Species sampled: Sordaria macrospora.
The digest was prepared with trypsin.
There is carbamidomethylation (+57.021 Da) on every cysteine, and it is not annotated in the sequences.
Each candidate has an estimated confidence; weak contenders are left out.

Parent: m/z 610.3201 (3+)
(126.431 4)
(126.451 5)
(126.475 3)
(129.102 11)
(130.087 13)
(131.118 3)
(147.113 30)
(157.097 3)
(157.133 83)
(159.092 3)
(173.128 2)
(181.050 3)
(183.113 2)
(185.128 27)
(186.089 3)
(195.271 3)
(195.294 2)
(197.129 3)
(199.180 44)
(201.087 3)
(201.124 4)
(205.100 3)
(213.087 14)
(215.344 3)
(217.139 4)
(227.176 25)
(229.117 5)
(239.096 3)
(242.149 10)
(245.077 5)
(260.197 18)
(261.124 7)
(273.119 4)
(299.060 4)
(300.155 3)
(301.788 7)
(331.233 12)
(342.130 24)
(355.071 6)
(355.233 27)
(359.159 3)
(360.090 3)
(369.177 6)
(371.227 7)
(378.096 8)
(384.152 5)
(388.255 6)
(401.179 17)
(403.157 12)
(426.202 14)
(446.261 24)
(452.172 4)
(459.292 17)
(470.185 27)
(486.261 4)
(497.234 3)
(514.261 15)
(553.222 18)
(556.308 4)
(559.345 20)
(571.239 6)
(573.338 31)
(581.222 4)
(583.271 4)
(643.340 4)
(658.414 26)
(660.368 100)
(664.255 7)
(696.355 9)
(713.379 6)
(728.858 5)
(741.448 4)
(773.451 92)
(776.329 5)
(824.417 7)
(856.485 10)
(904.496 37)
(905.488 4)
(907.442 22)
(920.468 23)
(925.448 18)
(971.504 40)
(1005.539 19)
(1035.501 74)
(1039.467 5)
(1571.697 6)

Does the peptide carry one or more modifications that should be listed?
The answer is no.

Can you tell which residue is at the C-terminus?
K = lysine.

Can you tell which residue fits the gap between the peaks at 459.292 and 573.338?
The match is asparagine (N): gap 114.046, residue mass 114.043.

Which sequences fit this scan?
LLQPDEQTMLSNAQIK - confident, 99%

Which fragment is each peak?
y1-H2O: 129.10
y1-NH3: 130.09
y1: 147.11
internal LS-CO: 173.13
internal LS-H2O: 183.11
internal NA: 186.09
a2: 199.18
internal LS: 201.12
internal PD: 213.09
b2: 227.18
internal LQ: 242.15
internal DE: 245.08
y2: 260.20
internal SNA: 273.12
internal PDE: 342.13
b3: 355.23
y3-NH3: 371.23
y3: 388.26
internal SNAQ: 401.18
y4: 459.29
internal QPDE: 470.19
y5-NH3: 556.31
internal PDEQT: 571.24
y5: 573.34
y6-NH3: 643.34
y6: 660.37
b6: 696.36
y13-H2O 2+: 728.86
y7: 773.45
b7: 824.42
y8: 904.50
b8-H2O: 907.44
y9: 1005.54
b9-NH3: 1039.47
Further peaks fit a co-eluting peptide: ALDDM(ox)VIDAIK/2 at m/z 610.32, with b2 185.13, b3 300.16, y3 331.23, y4 446.26, y5 559.35, y6 658.41, y9 1035.50